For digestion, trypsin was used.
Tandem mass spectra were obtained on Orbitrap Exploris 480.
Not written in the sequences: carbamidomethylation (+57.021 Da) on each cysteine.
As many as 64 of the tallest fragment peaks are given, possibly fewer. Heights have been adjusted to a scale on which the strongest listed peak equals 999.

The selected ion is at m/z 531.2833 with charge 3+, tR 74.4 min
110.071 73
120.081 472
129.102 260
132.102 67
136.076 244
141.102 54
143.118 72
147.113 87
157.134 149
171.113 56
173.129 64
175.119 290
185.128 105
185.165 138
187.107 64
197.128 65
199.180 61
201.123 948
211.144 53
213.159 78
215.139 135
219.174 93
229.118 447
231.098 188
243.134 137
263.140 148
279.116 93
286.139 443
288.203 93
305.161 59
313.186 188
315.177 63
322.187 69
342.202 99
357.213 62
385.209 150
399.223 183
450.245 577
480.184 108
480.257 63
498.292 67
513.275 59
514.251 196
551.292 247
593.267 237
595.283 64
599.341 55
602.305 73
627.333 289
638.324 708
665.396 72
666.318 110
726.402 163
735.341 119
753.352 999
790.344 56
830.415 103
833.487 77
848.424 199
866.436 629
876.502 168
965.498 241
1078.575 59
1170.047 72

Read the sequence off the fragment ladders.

From precursor m/z 531.2833 and charge 3+, the neutral mass comes to 1590.828 Da.

From a start of water plus a proton (19.018), the y ions read from the C-terminal end:
y1 175.119: +156.101 = R
y2 322.187: +147.068 = F
y? 450.245: +128.058 = maybe Q, or A + G; order not shown
y? 551.292: +101.047 = T
y? 638.324: +87.032 = S
y? 753.352: +115.028 = D
y? 866.436: +113.084 = L/I
y? 965.498: +99.062 = V
Intact peptide (MH+) less the final y ion: 626.34 = an unread stretch

b-ion series, N-terminus onward, starting at 1.007 (a proton):
b2 229.118: +228.111 = maybe D + L/I, or E + V, or M + P; order not shown
b3 286.139: +57.021 = G
b4 385.209: +99.070 = V
b5 514.251: +129.042 = E
b6 627.333: +113.082 = L/I
b7 726.402: +99.069 = V

From these steps alone: [gap 228.111]GVELVLDST[gap 128.058]FR. L is written for L/I.

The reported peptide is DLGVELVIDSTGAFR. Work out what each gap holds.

- DL: calculated 228.111, observed 228.111
- GA: calculated 128.059, observed 128.058
The whole peptide comes to 1590.825 Da, against 1590.828 measured.

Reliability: very strong
Peak identities:
- y7+, 753.352
- a2+, 201.123
- y6+, 638.324
- y8+, 866.436
- y4+, 450.245
- Imm-F, 120.081
- b2+, 229.118
- b3+, 286.139
- y1+, 175.119
- b6+, 627.333
- y5+, 551.292
- y9+, 965.498
- y8-H2O+, 848.424
- b5+, 514.251
- LGVE internal, 399.223
- b7+, 726.402
- b4+, 385.209
- LV-CO internal, 185.165
- EL internal, 243.134
- EL-CO internal, 215.139
- y7-H2O+, 735.341
- VEL internal, 342.202
- LV internal, 213.159
- LG-CO internal, 143.118
- y2+, 322.187
- a4+, 357.213
- y2-NH3+, 305.161
- LG internal, 171.113
- a6+, 599.341